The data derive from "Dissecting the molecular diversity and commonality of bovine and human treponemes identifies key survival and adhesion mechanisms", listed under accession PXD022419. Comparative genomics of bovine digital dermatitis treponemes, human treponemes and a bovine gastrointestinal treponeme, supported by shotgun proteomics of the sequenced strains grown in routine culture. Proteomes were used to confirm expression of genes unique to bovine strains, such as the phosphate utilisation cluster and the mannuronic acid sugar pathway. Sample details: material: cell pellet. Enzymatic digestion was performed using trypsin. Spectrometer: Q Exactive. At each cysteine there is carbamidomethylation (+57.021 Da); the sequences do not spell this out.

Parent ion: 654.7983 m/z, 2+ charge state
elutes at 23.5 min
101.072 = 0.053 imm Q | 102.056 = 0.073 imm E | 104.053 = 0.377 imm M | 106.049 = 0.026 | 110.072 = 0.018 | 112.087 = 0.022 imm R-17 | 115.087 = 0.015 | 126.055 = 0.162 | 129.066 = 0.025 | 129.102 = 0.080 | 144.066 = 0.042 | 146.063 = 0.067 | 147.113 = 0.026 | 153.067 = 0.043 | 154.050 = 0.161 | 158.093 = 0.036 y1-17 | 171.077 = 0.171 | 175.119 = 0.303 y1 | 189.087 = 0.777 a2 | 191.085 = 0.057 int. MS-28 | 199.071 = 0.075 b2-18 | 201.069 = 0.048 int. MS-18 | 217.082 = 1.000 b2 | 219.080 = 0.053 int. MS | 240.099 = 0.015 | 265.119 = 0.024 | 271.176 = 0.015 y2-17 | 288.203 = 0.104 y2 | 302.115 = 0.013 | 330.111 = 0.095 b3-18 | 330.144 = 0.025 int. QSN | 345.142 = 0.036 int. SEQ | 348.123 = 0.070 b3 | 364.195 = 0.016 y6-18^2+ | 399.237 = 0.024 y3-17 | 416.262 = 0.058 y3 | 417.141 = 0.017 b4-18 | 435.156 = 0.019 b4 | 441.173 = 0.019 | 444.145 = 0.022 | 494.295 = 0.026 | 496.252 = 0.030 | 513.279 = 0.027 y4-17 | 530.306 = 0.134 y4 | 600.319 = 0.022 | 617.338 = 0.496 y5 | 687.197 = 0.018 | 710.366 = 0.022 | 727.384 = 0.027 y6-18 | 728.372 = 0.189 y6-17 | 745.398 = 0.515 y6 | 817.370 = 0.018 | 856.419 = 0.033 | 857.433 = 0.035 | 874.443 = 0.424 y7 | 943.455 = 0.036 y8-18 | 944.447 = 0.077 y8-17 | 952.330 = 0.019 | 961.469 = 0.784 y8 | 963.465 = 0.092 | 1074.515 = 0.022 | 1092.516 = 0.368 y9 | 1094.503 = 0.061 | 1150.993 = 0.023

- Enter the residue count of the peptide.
  Length: 11 residues.

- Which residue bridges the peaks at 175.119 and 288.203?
  The difference is 113.084, which corresponds to leucine or isoleucine (L/I), residue mass 113.084.

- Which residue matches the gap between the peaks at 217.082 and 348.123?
  The observed gap, 131.041, agrees with the residue mass of methionine (M), 131.040.

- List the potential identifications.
  #1 SEMSEQSNQLR | confident, 99%